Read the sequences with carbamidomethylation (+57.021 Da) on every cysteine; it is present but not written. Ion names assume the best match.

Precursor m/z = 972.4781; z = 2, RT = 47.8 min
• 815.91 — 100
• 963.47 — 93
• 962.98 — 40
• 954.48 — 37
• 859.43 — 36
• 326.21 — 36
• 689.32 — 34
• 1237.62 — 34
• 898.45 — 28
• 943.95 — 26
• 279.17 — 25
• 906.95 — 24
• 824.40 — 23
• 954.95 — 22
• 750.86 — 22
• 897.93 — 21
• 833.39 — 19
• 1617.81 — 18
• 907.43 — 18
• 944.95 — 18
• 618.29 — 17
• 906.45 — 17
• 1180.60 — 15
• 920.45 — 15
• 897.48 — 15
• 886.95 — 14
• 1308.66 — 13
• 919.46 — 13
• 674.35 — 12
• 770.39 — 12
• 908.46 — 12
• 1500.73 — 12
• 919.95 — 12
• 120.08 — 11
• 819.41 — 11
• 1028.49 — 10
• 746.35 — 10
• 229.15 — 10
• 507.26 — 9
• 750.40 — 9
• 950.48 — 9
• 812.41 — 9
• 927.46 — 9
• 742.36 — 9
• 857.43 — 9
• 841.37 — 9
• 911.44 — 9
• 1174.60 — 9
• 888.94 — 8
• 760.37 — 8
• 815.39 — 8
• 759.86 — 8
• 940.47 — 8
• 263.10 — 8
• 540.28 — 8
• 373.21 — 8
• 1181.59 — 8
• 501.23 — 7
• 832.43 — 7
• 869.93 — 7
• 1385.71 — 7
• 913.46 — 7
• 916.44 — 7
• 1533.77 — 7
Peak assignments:
- 120.08: Imm-F
- 263.10: DF internal
- 279.17: y2
- 507.26: PSPPQ internal
- 618.29: b6-H2O
- 689.32: b7-H2O
- 746.35: b8-H2O
- 750.86: b17-H2O++
- 759.86: b17++
- 760.37: b17++ isotope
- 770.39: y7
- 815.91: y17++
- 824.40: b18-H2O++
- 833.39: b18++
- 859.43: y18++
- 897.93: b19-H2O++
- 906.95: b19++
- 963.47: parent-H2O++
- 1028.49: b12-H2O
- 1174.60: b13
- 1180.60: y12
- 1237.62: y13
- 1308.66: y14
- 1385.71: b16-H2O
- 1500.73: b17-H2O
- 1533.77: y16
Suggested sequence: EPSPPQAGPGGAKGTADFFL [0.99]
Calculated monoisotopic mass: 1942.9425 Da | Explained intensity: 53% | Bond coverage: 10 of 19

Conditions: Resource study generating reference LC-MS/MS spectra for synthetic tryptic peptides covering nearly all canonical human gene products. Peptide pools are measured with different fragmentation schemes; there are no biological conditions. The sample: run type: standard. For these spectra the fragmentation method was HCD. The peptides are synthetic standards.